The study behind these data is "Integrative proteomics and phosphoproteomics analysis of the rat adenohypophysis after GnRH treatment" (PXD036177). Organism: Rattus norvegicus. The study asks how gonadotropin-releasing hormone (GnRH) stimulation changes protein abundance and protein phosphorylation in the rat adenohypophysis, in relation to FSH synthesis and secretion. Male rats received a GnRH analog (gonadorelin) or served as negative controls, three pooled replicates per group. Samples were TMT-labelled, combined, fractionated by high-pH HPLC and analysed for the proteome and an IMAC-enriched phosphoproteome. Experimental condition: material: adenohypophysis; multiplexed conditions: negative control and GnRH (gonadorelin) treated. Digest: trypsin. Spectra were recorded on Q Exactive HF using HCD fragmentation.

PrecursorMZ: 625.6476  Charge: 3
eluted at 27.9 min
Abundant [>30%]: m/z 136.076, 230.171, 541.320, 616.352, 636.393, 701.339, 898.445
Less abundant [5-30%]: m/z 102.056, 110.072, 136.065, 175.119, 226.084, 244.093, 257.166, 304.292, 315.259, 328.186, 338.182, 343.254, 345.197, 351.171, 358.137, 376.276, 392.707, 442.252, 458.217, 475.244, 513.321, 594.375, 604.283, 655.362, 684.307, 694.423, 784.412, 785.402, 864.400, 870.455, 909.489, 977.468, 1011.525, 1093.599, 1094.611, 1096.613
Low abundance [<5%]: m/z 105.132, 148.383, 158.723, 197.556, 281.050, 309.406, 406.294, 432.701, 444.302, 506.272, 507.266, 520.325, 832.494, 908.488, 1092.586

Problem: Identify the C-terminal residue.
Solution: Arginine (R).

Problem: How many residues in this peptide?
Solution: It has 13 residues.

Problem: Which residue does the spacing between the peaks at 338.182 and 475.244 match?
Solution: A difference of 137.062 is observed; it matches histidine (H), residue mass 137.059.

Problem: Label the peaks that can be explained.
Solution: immonium E at 102.056, immonium H at 110.072, immonium Y at 136.076, y1 at 175.119, int. NE-18 at 226.084, cleaved tag at 230.171, int. NE at 244.093, y2 at 338.182, b1 at 345.197, y5^2 at 351.171, int. NEN at 358.137, y6^2 at 432.701, b2 at 442.252, y3-17 at 458.217, y3 at 475.244, a3 at 513.321, b3 at 541.320, y4 at 604.283, b4 at 655.362, y5-17 at 684.307, y5 at 701.339, b5 at 784.412, y6 at 864.400, a6 at 870.455, b6 at 898.445, y7 at 977.468, b7 at 1011.525

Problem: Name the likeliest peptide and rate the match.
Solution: (tmt)-DPVNENLYPEHYR [secure]